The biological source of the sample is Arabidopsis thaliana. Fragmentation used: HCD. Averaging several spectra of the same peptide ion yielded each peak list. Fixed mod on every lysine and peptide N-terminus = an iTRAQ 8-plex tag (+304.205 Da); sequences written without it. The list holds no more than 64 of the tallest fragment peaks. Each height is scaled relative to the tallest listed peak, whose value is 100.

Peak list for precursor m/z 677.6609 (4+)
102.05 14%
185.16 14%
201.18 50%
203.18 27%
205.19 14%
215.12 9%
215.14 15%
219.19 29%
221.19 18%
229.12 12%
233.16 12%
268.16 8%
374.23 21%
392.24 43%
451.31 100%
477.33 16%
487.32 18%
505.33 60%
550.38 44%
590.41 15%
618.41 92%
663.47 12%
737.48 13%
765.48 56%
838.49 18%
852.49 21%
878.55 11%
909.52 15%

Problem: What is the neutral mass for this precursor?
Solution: In daltons, 2706.614, from (m/z − 1.00728) × 4.

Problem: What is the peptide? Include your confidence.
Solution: SLLFIESADRPGLLVELVK
How sure: firm, 99%

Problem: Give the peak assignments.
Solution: 451.31: y1, 550.38: y2, 663.47: y3, 392.24: b1, 505.33: b2, 618.41: b3, 765.48: b4, 878.55: b5, 852.49: b13++, 487.32: b2-H2O, 477.33: a2, 590.41: a3, 737.48: a4, 229.12: int(VE), 268.16: int(PGL), 102.05: E immonium